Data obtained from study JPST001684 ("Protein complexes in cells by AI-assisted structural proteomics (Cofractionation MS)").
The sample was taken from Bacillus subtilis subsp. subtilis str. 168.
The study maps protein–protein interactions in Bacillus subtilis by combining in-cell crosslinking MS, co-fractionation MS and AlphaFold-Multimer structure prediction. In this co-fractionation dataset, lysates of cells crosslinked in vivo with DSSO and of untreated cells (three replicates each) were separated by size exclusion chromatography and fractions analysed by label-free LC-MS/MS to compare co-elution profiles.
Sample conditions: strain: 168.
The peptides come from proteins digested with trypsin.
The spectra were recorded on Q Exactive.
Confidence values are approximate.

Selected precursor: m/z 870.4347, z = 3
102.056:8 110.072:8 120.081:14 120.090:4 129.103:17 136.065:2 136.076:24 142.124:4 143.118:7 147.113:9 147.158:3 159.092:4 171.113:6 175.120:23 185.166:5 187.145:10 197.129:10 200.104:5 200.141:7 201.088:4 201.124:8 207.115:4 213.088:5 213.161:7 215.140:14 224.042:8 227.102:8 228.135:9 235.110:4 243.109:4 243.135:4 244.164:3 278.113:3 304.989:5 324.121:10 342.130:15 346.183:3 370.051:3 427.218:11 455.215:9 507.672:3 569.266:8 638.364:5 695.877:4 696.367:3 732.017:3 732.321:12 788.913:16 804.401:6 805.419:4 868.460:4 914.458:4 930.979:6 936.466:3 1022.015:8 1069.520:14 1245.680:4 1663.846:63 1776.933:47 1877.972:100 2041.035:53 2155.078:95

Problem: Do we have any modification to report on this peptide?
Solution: Yes, this peptide has cyclisation to pyroglutamate on the N-terminus.

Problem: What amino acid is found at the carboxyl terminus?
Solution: It is arginine (R).

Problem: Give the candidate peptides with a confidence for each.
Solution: (-17.03)-QTEINYTLSGEDRIENQFTVLR, probability 99%

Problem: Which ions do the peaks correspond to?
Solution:
- Imm-E, 102.056
- Imm-F, 120.081
- Imm-Y, 136.076
- y1+, 175.120
- int. VL-CO, 185.166
- int. TL-CO, 187.145
- int. TL-H2O, 197.129
- int. IN-CO, 200.141
- int. LS, 201.124
- b2+, 213.088
- int. VL, 213.161
- int. TL, 215.140
- int. IN, 228.135
- int. NQ, 243.109
- int. EI, 243.135
- int. NY, 278.113
- b3-H2O+, 324.121
- b3+, 342.130
- a4+, 427.218
- b4+, 455.215
- b5+, 569.266
- y10++, 638.364
- y11++, 695.877
- b6+, 732.321
- y13++, 788.913
- y16-NH3++, 930.979
- y18-NH3++, 1069.520
- y14+, 1663.846
- y15+, 1776.933
- y16+, 1877.972
- y17+, 2041.035
- y18+, 2155.078

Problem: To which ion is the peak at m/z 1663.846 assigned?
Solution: Identity of m/z 1663.846: y14+ - the last 14 residues (SGEDRIENQFTVLR), charge 1+.

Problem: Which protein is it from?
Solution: Tyrosine--tRNA ligase 1 (tyrS1, P22326), residues 389 to 410.

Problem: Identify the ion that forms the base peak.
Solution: Ion: y16+. m/z: 1877.972. Corresponds to the last 16 residues (TLSGEDRIENQFTVLR), charge 1+.

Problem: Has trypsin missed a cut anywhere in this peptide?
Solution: Yes: after R13 (1 in all).